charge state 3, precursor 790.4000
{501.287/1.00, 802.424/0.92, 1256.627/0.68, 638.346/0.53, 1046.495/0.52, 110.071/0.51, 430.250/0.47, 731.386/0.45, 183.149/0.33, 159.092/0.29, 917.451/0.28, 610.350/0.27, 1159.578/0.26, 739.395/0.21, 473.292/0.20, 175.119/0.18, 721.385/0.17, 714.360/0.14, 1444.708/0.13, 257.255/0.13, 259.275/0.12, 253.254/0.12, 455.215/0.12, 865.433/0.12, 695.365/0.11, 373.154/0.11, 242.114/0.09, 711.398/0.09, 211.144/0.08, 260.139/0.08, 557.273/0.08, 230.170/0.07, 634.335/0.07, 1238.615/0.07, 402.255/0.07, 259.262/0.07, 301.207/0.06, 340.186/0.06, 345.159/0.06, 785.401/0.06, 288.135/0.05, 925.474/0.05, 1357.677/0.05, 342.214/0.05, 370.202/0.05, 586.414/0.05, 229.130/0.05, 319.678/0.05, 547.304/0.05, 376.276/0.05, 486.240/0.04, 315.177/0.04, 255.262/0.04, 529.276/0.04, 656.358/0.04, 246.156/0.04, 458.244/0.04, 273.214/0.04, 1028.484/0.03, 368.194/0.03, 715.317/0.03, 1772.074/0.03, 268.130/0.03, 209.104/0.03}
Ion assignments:
m/z 175.119: y1+ +R
m/z 246.156: y2+ +A
m/z 547.304: y5+ +GML
m/z 634.335: y6+ +S
m/z 731.386: y7+ +P
m/z 802.424: y8+ +A
m/z 917.451: y9+ +D
m/z 1046.495: y10+ +E
m/z 1159.578: y11+ +I
m/z 1256.627: y12+ +P
m/z 1357.677: y13+ +T
m/z 1444.708: y14+ +S
m/z 301.207: b1+ +[+229.1629]-A
m/z 430.250: b2+ +E
m/z 501.287: b3+ +A
m/z 638.346: b4+ +H
m/z 319.678: b4++
m/z 739.395: b5+ +T
m/z 370.202: b5++
m/z 925.474: b6+ +W
m/z 229.130: y2-NH3+
m/z 342.214: y3-NH3+
m/z 714.360: y7-NH3+
m/z 785.401: y8-NH3+
m/z 1028.484: y10-H2O+
m/z 1238.615: y12-H2O+
m/z 721.385: b5-H2O+
m/z 273.214: a1+
m/z 402.255: a2+
m/z 473.292: a3+
m/z 610.350: a4+
m/z 711.398: a5+
m/z 183.149: int PI-CO
m/z 209.104: int AH
m/z 211.144: int PI
m/z 242.114: int PSG
m/z 260.139: int TW-CO
m/z 288.135: int TW
m/z 340.186: int PIE
m/z 373.154: int PSGM
m/z 455.215: int PIED
m/z 486.240: int PSGML
m/z 557.273: int PSGMLA
m/z 110.071: imm(H)
m/z 159.092: imm(W)
m/z 230.170: whole tag
Best hit: [+229.1629]-AEAHTWSTPIEDAPSGMLAR
How sure: 99%
Alternatives: none
Mods: a TMT 6/10/11-plex tag on the N-terminus
Molecular formula: C100[13C]4H162N27[15N]O33S
Precursor mass error: +4.1 ppm
Bond coverage: 17 of 19
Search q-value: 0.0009
Precursor neutral mass: 2368.178 Da
Order not shown by the fragments: G16-L18

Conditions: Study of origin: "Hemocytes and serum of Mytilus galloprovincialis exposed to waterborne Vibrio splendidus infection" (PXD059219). The sample material stems from Mytilus galloprovincialis. Recorded for this sample: run type: fraction series; material: hemocytes; tmt mix: 5 control and 5 Vibrio splendidus infected pools; fraction: high pH fraction 4. The proteins were cleaved with trypsin. These spectra were measured on LTQ Orbitrap Elite.